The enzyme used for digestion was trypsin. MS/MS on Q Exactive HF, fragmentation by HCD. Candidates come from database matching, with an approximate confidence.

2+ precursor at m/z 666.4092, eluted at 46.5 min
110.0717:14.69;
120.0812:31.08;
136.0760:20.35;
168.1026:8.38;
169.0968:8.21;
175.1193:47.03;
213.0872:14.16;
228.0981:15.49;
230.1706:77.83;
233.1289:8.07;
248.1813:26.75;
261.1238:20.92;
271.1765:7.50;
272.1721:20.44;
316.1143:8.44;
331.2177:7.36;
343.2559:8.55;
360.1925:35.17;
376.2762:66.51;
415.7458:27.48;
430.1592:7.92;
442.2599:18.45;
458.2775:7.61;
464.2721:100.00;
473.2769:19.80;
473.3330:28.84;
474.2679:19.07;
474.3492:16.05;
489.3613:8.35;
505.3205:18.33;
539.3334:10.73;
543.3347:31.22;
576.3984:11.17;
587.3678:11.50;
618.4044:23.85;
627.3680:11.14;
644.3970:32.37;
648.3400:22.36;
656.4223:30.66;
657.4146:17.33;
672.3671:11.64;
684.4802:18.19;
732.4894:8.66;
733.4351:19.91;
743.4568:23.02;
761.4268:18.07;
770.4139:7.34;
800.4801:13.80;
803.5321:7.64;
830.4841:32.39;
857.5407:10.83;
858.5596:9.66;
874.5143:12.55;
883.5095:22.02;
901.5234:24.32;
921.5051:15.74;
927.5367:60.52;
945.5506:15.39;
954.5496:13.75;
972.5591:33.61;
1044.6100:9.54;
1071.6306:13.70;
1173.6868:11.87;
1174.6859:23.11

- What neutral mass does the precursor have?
  1330.804 Da, found by subtracting 1.00728 from the m/z and multiplying the difference by 2.

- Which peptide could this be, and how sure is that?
  [TMT6plex]-TTTDIIAVLR
Assignment confidence: high, 99%

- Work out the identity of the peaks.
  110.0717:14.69 [unknown];
120.0812:31.08 [unknown];
136.0760:20.35 [unknown];
168.1026:8.38 [unknown];
169.0968:8.21 [unknown];
175.1193:47.03 [y1];
213.0872:14.16 [unknown];
228.0981:15.49 [unknown];
230.1706:77.83 [cleaved tag];
233.1289:8.07 [unknown];
248.1813:26.75 [unknown];
261.1238:20.92 [unknown];
271.1765:7.50 [y2-NH3];
272.1721:20.44 [unknown];
316.1143:8.44 [unknown];
331.2177:7.36 [b1];
343.2559:8.55 [unknown];
360.1925:35.17 [unknown];
376.2762:66.51 [unknown];
415.7458:27.48 [unknown];
430.1592:7.92 [unknown];
442.2599:18.45 [y8-NH3(2+)];
458.2775:7.61 [unknown];
464.2721:100.00 [unknown];
473.2769:19.80 [unknown];
473.3330:28.84 [unknown];
474.2679:19.07 [unknown];
474.3492:16.05 [unknown];
489.3613:8.35 [unknown];
505.3205:18.33 [a3];
539.3334:10.73 [unknown];
543.3347:31.22 [unknown];
576.3984:11.17 [unknown];
587.3678:11.50 [unknown];
618.4044:23.85 [unknown];
627.3680:11.14 [unknown];
644.3970:32.37 [unknown];
648.3400:22.36 [b4];
656.4223:30.66 [unknown];
657.4146:17.33 [p-H2O(2+)];
672.3671:11.64 [unknown];
684.4802:18.19 [y6];
732.4894:8.66 [unknown];
733.4351:19.91 [unknown];
743.4568:23.02 [unknown];
761.4268:18.07 [b5];
770.4139:7.34 [unknown];
800.4801:13.80 [unknown];
803.5321:7.64 [unknown];
830.4841:32.39 [unknown];
857.5407:10.83 [unknown];
858.5596:9.66 [unknown];
874.5143:12.55 [b6];
883.5095:22.02 [unknown];
901.5234:24.32 [unknown];
921.5051:15.74 [unknown];
927.5367:60.52 [b7-H2O];
945.5506:15.39 [b7];
954.5496:13.75 [unknown];
972.5591:33.61 [unknown];
1044.6100:9.54 [b8];
1071.6306:13.70 [unknown];
1173.6868:11.87 [unknown];
1174.6859:23.11 [unknown]
Looks chimeric with: [TMT6plex]-ALELSGTAVPPDLEK[TMT6plex] (3+), giving y1 376.2762, b3 543.3347, y3 618.4044, b4 656.4223, y4 733.4351, b5 743.4568, y5 830.4841, b7 901.5234, b8 972.5591, b9 1071.6306